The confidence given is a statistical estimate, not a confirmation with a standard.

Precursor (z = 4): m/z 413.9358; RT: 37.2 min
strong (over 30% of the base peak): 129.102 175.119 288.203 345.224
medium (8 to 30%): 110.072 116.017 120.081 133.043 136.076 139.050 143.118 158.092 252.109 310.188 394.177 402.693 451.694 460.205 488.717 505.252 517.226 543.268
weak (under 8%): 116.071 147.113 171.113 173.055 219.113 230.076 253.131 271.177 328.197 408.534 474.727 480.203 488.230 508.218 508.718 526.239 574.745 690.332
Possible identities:
  KYNHFNDGGDC[+57.0215]GLR (confidence 0.99)
Precursor error: -1.2 ppm; Backbone bonds with an ion: 10 of 13; Residues whose order the peaks leave open: K1-H4
Annotated peaks:
110.07	H immonium
120.08	F immonium
133.04	C(cam) immonium
136.08	Y immonium
143.12	int. GL-CO
158.09	y1-NH3+
171.11	int. GL
173.06	int. DG
175.12	y1+
230.08	int. ND
252.11	int. NH
253.13	y4++
271.18	y2-NH3+
288.20	y2+
328.20	y3-NH3+
345.22	y3+
394.18	b6-NH3++
402.69	b6++
451.69	b7-NH3++
460.21	b7++
480.20	b8-NH3++
488.23	y4-NH3+
488.72	b8++
505.25	y4+
508.22	b9-H2O++
508.72	b9-NH3++
517.23	b9++
526.24	b4-NH3+
543.27	b4+
574.75	b10++
690.33	b5+

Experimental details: The sample under study is from Dreissena rostriformis bugensis. Sample details: material: digestive gland. The peptides come from proteins digested with trypsin. Source instrument: Q Exactive HF-X.